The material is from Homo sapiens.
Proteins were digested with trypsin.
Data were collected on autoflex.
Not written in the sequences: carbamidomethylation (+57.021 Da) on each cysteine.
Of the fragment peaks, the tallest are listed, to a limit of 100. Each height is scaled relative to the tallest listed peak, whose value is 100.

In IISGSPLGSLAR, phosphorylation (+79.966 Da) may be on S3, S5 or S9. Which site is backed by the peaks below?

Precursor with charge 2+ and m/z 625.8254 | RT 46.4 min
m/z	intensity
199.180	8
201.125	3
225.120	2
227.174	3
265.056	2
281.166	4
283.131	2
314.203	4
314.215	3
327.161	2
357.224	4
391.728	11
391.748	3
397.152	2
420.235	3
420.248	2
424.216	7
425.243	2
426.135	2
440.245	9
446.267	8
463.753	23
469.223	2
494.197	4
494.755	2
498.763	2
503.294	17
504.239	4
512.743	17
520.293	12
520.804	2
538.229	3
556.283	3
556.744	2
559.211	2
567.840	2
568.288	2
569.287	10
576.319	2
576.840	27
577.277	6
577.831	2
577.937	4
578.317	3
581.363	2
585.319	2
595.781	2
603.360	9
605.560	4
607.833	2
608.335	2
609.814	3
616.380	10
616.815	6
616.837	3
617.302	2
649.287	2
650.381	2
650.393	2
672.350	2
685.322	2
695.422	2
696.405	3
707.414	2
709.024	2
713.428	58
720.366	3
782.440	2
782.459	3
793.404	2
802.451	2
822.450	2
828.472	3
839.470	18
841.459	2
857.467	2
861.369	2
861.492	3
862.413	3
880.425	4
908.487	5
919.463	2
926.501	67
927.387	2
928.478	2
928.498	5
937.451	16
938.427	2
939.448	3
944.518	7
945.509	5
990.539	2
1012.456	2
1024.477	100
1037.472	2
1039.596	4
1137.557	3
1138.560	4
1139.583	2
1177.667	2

The signal assigned to b3 at 314.203, y8 at 880.425 and y9 at 937.451 is compatible with S5 and not with S3. Compatible with y5 at 503.294, y6 at 616.380 and y7 at 713.428: S5. Not compatible: S9. The residue carrying it is S5: IISGS[Phospho]PLGSLAR.

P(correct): 0.99
Matched peaks: {"a2": 199.18, "internal-IS": 201.13, "b2": 227.17, "internal-S[Phospho]P": 265.06, "b3": 314.20, "y7(2+)": 357.22, "y8-H3PO4(2+)": 391.73, "y9-H3PO4(2+)": 420.24, "b5-H3PO4": 440.25, "y4": 446.27, "y10-H3PO4(2+)": 463.75, "y9(2+)": 469.22, "y5": 503.29, "y10-NH3(2+)": 504.24, "y10(2+)": 512.74, "y11-H3PO4(2+)": 520.29, "b5": 538.23, "y11(2+)": 569.29, "precursor-H3PO4(2+)": 576.84, "y6": 616.38, "precursor-H2O(2+)": 616.82, "b7-H3PO4": 650.39, "y7-H2O": 695.42, "y7-NH3": 696.41, "b8-H3PO4": 707.41, "y7": 713.43, "y8-H3PO4": 782.46, "y9-H3PO4": 839.47, "y8-H2O": 862.41, "y8": 880.43, "y10-H3PO4": 926.50, "y9": 937.45, "y10": 1024.48, "y11-H3PO4": 1039.60, "y11": 1137.56, "y11+i": 1138.56}